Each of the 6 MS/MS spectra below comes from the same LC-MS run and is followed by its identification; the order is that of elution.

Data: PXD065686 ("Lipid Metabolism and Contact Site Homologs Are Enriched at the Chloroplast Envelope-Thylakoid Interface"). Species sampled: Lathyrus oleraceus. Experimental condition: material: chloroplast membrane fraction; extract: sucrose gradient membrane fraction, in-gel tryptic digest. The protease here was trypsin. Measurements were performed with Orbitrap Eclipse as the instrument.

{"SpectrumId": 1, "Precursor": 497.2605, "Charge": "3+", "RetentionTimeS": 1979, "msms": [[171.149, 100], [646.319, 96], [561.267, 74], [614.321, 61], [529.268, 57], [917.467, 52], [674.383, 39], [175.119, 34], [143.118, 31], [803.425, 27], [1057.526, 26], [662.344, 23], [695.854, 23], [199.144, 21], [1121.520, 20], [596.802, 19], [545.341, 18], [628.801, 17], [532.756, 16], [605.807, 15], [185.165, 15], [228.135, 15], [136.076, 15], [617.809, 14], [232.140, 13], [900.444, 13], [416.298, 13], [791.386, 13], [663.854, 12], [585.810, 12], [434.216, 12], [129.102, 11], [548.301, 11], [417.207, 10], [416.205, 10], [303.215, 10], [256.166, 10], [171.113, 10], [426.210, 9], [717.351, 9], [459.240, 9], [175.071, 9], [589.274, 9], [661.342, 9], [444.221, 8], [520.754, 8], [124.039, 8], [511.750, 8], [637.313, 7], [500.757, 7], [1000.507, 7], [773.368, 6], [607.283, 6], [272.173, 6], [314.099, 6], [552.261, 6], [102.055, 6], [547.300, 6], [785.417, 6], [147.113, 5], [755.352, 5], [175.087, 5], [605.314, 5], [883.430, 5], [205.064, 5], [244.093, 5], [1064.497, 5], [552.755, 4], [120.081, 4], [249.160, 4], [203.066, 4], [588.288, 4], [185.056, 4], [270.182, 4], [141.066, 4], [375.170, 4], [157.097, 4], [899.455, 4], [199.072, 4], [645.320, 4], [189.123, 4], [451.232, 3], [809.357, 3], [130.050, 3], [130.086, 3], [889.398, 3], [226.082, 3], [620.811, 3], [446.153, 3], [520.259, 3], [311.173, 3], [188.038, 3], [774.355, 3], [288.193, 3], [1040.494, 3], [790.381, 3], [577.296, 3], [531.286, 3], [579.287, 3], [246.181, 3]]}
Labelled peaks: 171.149 -> a2, 646.319 -> y11^2, 561.267 -> y9^2, 614.321 -> y11-CH4SO^2, 529.268 -> y9-CH4SO^2, 917.467 -> y7, 674.383 -> y5, 175.119 -> y1, 143.118 -> int. GL-CO, 803.425 -> y6, 1057.526 -> y9-CH4SO, 695.854 -> y12^2, 199.144 -> b2, 1121.520 -> y9, 545.341 -> y4, 532.756 -> y8^2, 228.135 -> int. GLG, 617.809 -> y10^2, 900.444 -> y7-NH3, 416.298 -> y3, 663.854 -> y12-CH4SO^2, 585.810 -> y10-CH4SO^2, 129.102 -> int. VG-CO, 303.215 -> y2, 256.166 -> b3, 171.113 -> int. GL, 459.240 -> y7^2, 637.313 -> y11-H2O^2, 500.757 -> y8-CH4SO^2, 1000.507 -> y8-CH4SO, 552.261 -> y9-H2O^2, 102.055 -> immonium E, 785.417 -> y6-H2O, 205.064 -> int. GM[Oxidation], 244.093 -> int. NE, 1064.497 -> y8, 552.755 -> y9-NH3^2, 270.182 -> int. VGL, 375.170 -> int. GLGM[Oxidation], 157.097 -> int. VG, 899.455 -> y7-H2O, 226.082 -> int. NE-H2O
Best match: VVGLGM[Oxidation]NEEELKR
How sure: 99%
Also possible: nothing close
Formula: C62H108N18O22S
Bonds covered: 12 of 12
From protein: Methyltransferase type 11 domain-containing protein (KIW84_011273, A0A9D5BEE6)
Residues: 166-178
Taxon: Pisum sativum

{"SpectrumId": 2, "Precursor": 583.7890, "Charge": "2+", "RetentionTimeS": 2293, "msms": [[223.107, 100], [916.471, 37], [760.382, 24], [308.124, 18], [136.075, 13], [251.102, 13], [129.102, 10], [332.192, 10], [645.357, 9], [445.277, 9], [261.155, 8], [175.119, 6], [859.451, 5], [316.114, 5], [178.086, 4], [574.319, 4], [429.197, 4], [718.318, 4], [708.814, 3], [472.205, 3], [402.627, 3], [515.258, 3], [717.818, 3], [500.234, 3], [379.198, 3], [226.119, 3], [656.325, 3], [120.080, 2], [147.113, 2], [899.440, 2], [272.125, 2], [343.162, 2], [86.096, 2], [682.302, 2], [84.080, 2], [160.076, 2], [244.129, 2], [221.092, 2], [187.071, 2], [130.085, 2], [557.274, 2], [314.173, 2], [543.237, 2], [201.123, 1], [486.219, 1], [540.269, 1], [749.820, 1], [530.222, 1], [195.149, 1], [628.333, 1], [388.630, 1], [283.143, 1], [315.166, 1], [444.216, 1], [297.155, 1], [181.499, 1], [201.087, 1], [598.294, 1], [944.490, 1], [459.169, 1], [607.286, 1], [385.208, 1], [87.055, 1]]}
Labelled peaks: 223.107 -> a2, 916.471 -> y9, 760.382 -> y7, 308.124 -> b3, 136.075 -> immonium Y, 251.102 -> b2, 129.102 -> y1-H2O, 332.192 -> y3, 645.357 -> y6, 445.277 -> y4, 261.155 -> y2, 859.451 -> y8, 316.114 -> int. DAE, 574.319 -> y5, 429.197 -> int. DAEL, 147.113 -> y1, 899.440 -> y9-NH3, 272.125 -> int. GVD, 343.162 -> int. GVDA, 86.096 -> immonium L/I, 84.080 -> immonium K-NH3, 244.129 -> y2-NH3, 221.092 -> int. YG, 187.071 -> int. DA, 130.085 -> y1-NH3, 314.173 -> y6-H2O^2, 540.269 -> y10^2, 628.333 -> y6-NH3, 315.166 -> y3-NH3, 201.087 -> int. AE, 385.208 -> int. AELA, 87.055 -> immonium N
Best match: SYGVDAELANK
How sure: 99%
Also possible: nothing close
Formula: C50H79N13O19
Bonds covered: 10 of 10
From protein: PPIase cyclophilin-type domain-containing protein (KIW84_041491, A0A9D4XD10)
Residues: 162-172
Taxon: Pisum sativum

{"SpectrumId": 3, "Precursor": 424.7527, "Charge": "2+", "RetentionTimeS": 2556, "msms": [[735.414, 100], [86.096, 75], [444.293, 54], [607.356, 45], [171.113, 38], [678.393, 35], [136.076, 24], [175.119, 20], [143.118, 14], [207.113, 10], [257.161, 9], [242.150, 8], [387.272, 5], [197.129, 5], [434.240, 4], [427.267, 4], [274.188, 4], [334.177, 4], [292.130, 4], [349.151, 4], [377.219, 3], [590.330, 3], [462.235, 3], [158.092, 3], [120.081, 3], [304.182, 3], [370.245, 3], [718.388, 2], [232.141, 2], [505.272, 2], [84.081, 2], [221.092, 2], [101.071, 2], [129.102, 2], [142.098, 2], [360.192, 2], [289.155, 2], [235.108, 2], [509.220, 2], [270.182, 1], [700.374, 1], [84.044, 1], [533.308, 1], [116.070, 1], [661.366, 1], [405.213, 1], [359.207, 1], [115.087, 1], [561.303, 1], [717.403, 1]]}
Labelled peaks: 735.414 -> y7, 86.096 -> immonium L/I, 444.293 -> y4, 607.356 -> y5, 171.113 -> b2, 678.393 -> y6, 136.076 -> immonium Y, 175.119 -> y1, 143.118 -> a2, 207.113 -> int. AY-CO, 257.161 -> y2-NH3, 242.150 -> b3, 387.272 -> y3, 434.240 -> a5, 427.267 -> y4-NH3, 274.188 -> y2, 334.177 -> int. YGL, 292.130 -> int. GAY, 349.151 -> int. GAYG, 377.219 -> a4, 590.330 -> y5-NH3, 462.235 -> b5, 158.092 -> y1-NH3, 304.182 -> y5^2, 370.245 -> y3-NH3, 718.388 -> y7-NH3, 221.092 -> int. YG, 235.108 -> int. AY, 270.182 -> int. GLV, 661.366 -> y6-NH3, 405.213 -> b4
Best match: LGAYGLVR
How sure: 99%
Also possible: nothing close
Formula: C39H65N11O10
Bonds covered: 7 of 7
From protein: NAD(P)H-quinone oxidoreductase chain 4, chloroplastic (ndhD, A0A6M4EEK0)
Residues: 256-263
Taxon: Pisum sativum

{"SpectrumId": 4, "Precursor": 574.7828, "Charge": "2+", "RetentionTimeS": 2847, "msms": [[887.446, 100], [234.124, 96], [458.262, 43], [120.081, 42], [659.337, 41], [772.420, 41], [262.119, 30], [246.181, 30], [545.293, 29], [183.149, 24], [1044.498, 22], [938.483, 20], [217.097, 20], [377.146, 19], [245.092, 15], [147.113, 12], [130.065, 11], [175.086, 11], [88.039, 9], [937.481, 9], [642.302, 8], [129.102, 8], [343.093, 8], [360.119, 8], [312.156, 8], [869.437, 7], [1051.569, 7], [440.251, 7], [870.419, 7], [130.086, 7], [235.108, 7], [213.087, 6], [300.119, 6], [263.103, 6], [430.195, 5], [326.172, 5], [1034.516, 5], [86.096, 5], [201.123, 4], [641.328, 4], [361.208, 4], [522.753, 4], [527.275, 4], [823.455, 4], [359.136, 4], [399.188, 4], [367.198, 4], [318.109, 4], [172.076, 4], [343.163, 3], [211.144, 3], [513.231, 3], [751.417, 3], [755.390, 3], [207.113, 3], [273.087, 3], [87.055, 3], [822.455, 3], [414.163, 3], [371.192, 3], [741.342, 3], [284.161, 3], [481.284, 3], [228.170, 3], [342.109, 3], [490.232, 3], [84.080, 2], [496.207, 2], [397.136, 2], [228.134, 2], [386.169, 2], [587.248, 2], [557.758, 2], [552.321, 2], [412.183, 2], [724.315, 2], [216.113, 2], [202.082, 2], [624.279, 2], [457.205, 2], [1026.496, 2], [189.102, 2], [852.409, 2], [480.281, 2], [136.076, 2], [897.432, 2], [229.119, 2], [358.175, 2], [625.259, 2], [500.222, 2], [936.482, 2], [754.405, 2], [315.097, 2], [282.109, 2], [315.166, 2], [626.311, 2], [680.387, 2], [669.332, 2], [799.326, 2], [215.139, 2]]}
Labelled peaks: 887.446 -> y8, 234.124 -> a2, 458.262 -> y4, 120.081 -> immonium F, 659.337 -> y6, 772.420 -> y7, 262.119 -> b2, 246.181 -> y2, 545.293 -> y5, 377.146 -> b3, 245.092 -> b2-NH3, 147.113 -> y1, 88.039 -> immonium D, 129.102 -> y1-H2O, 360.119 -> b3-NH3, 312.156 -> int. PDV, 869.437 -> y8-H2O, 440.251 -> y4-H2O, 870.419 -> y8-NH3, 130.086 -> y1-NH3, 235.108 -> int. FD-CO, 213.087 -> int. PD, 300.119 -> int. SPD, 263.103 -> int. FD, 430.195 -> int. DLNS, 1034.516 -> y9, 86.096 -> immonium L/I, 201.123 -> int. DL-CO, 641.328 -> y6-H2O, 361.208 -> y3, 359.136 -> b3-H2O, 399.188 -> int. SPDV, 343.163 -> int. DLN, 755.390 -> y7-NH3, 87.055 -> a1, 414.163 -> int. NSPD, 228.170 -> y2-H2O, 490.232 -> b4, 84.080 -> immonium K-NH3, 228.134 -> int. LN, 587.248 -> b5-NH3, 202.082 -> int. NS, 229.119 -> int. DL, 754.405 -> y7-H2O, 282.109 -> int. SPD-H2O, 315.166 -> int. LNS
Best match: NFDLNSPDVK
How sure: 99%
Also possible: nothing close
Formula: C50H77N13O18
Bonds covered: 9 of 9

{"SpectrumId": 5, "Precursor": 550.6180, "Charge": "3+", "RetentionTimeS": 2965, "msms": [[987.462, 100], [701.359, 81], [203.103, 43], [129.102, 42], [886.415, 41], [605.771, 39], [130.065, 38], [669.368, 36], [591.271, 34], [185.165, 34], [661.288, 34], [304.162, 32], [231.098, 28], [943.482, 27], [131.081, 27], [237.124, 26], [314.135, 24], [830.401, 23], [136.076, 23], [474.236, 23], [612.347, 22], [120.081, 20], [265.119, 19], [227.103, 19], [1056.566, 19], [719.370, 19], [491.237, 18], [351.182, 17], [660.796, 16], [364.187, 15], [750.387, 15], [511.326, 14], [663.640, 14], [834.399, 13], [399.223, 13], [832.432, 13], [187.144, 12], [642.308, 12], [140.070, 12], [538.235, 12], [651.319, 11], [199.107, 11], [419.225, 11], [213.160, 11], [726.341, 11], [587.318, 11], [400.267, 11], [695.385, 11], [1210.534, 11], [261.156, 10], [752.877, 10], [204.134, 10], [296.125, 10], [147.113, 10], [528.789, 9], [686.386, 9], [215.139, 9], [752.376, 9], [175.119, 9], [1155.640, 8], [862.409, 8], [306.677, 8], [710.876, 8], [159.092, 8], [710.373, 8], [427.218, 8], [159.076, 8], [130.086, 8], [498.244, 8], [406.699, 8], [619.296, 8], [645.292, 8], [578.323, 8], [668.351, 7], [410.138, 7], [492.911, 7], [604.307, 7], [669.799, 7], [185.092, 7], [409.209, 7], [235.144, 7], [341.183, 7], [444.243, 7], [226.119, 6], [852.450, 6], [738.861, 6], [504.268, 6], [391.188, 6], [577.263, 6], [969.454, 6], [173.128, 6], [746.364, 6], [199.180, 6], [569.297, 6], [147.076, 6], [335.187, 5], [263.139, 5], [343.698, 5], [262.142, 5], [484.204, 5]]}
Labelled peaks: 701.359 -> y6, 203.103 -> a2, 304.162 -> y2, 231.098 -> b2, 943.482 -> y8, 314.135 -> b3-H2O, 830.401 -> y7, 136.076 -> immonium Y, 1056.566 -> y9, 351.182 -> y6^2, 364.187 -> int. TYV, 528.789 -> y9^2, 175.119 -> y1, 1155.640 -> y10, 710.876 -> y12^2 13C, 710.373 -> y12^2, 406.699 -> y7-H2O^2, 578.323 -> y10^2, 604.307 -> y5
Best match: TETYVLLEPGKDER
How sure: 99%
Also possible: nothing close
Formula: C72H116N18O26
Bonds covered: 9 of 13
From protein: Chlororespiratory reduction 7 (KIW84_011709, A0A9D5GVE6)
Residues: 75-88
Taxon: Pisum sativum

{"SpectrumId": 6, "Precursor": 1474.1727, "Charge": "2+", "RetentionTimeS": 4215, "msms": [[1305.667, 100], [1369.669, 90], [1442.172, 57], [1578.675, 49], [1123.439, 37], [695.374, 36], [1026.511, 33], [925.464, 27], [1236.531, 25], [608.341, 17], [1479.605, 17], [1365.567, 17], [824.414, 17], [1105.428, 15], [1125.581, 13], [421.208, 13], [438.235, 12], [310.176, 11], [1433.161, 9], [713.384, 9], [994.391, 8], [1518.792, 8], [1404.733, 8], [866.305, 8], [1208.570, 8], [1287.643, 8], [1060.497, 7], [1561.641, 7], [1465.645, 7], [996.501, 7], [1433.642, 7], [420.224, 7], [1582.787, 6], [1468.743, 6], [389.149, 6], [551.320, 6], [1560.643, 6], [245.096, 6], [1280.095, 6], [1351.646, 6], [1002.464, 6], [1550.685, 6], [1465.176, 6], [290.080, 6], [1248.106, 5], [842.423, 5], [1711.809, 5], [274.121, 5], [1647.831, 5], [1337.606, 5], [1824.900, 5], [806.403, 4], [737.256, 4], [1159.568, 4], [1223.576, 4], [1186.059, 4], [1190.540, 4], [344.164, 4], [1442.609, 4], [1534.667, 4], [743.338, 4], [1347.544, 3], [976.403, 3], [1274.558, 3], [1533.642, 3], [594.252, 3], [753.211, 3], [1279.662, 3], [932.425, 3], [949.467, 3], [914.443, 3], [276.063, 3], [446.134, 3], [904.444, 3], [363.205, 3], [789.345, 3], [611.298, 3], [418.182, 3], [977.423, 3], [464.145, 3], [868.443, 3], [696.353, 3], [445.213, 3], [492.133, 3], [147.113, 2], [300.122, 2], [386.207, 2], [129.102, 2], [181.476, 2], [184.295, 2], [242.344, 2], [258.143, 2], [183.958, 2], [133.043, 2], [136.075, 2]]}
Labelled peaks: 1305.667 -> y12-CH4SO, 1369.669 -> y12, 1442.172 -> prec-CH4SO^2, 1578.675 -> b13, 1123.439 -> b9, 695.374 -> y6, 1026.511 -> y9, 925.464 -> y8, 1236.531 -> b10, 608.341 -> y5, 1479.605 -> b12, 1365.567 -> b11, 824.414 -> y7, 1105.428 -> b9-H2O, 1125.581 -> y10, 421.208 -> y3-NH3, 438.235 -> y3, 310.176 -> y2, 994.391 -> b8, 1404.733 -> y13-CH4SO, 866.305 -> b7, 1561.641 -> b13-NH3, 1465.645 -> prec-NH3^2, 420.224 -> y3-H2O, 1582.787 -> y14, 1468.743 -> y13, 389.149 -> b3, 551.320 -> y4, 245.096 -> int. PM[Oxidation], 1280.095 -> y22^2, 1351.646 -> y12-H2O, 1550.685 -> a13, 1465.176 -> prec-H2O^2, 290.080 -> int. C[Carbamidomethyl]E, 1248.106 -> y22-CH4SO^2, 1711.809 -> y15, 274.121 -> b2, 1647.831 -> y15-CH4SO, 1337.606 -> y23^2, 1824.900 -> y16, 806.403 -> y7-H2O, 737.256 -> b6, 1186.059 -> y20^2, 344.164 -> int. VPM[Oxidation], 1347.544 -> b11-H2O, 276.063 -> int. C[Carbamidomethyl]D, 904.444 -> y16-NH3^2, 464.145 -> int. C[Carbamidomethyl]DST, 445.213 -> int. PM[Oxidation]VT, 147.113 -> y1, 386.207 -> int. SGLQ, 129.102 -> y1-H2O, 258.143 -> int. EK, 133.043 -> immonium C(cam), 136.075 -> immonium Y
Best match: LC[Carbamidomethyl]DSTC[Carbamidomethyl]EKELENVPM[Oxidation]VTTESGLQYK
How sure: 99%
Also possible: nothing close
Formula: C122H199N31O47S3
Bonds covered: 21 of 24
From protein: peptidylprolyl isomerase (KIW84_075613, A0A9D4VVT5)
Residues: 96-120
Taxon: Pisum sativum